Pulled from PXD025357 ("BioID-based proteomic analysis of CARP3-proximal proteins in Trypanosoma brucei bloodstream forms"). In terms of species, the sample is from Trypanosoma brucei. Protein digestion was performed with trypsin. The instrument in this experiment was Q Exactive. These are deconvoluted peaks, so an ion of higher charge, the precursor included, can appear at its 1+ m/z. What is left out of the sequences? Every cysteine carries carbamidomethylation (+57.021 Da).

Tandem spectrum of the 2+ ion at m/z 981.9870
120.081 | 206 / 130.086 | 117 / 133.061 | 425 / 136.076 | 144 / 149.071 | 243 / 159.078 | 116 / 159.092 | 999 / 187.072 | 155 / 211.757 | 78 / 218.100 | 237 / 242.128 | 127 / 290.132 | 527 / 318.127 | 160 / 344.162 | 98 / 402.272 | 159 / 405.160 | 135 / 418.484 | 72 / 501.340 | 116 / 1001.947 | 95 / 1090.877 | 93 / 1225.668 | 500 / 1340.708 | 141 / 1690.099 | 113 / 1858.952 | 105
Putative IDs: {"WMSAFDPYTLSYVALAK": "fairly high, 90%"}
Mods: none; Formula: C94H135N19O25S; Share of listed intensity explained: 55%; Protein: DUF4833 domain-containing protein (Tb10.70.6610, Q38C97); Protein's organism: Trypanosoma brucei
Peaks accounted for:
  120.08 immonium F
  130.09 y1-NH3
  136.08 immonium Y
  159.08 internal SA
  159.09 immonium W
  290.13 a2
  318.13 b2
  402.27 y4
  405.16 b3
  501.34 y5
  1340.71 y12